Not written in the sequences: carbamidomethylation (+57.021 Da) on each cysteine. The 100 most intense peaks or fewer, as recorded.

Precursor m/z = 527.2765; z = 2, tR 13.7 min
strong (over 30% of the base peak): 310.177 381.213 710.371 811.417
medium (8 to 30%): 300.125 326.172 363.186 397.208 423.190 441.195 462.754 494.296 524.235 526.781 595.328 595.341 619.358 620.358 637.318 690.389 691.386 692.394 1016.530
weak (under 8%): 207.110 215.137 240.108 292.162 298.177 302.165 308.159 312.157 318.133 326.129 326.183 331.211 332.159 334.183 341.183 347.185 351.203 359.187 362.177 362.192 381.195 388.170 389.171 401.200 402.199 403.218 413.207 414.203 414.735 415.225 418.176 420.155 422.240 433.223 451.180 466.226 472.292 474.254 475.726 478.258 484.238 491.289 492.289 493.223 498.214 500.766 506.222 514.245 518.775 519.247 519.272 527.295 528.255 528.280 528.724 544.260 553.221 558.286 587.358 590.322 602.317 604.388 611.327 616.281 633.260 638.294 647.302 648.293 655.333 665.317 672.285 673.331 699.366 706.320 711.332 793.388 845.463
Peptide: ELTDTLAYK (prob. 0.99)
Bond coverage: 7 of 8; Protein match: Fucosyltransferase C-terminal domain-containing protein (Amuc_0762, B2UQ63); Location: 322-330; Measured neutral mass: 1052.538 Da
Peak labels:
a2: 215.137
y2-18: 292.162
y5^2: 298.177
y2: 310.177
b3-18: 326.172
y3: 381.213
y7-18^2: 397.208
int DTLA: 401.200
b4-18: 441.195
y8^2: 462.754
y4: 494.296
y5: 595.341
b6-18: 655.333
b6: 673.331
y6: 710.371
y7: 811.417

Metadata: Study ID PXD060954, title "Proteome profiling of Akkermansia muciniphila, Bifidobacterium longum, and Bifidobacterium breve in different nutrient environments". Taxon: Akkermansia muciniphila ATCC BAA-835. Experimental condition: strain: ATCC BAA-835; treatment: monoculture; medium: BHI base medium; material: cell pellet; time: 24 h. For digestion, trypsin was used. The mass spectrometer was timsTOF Pro.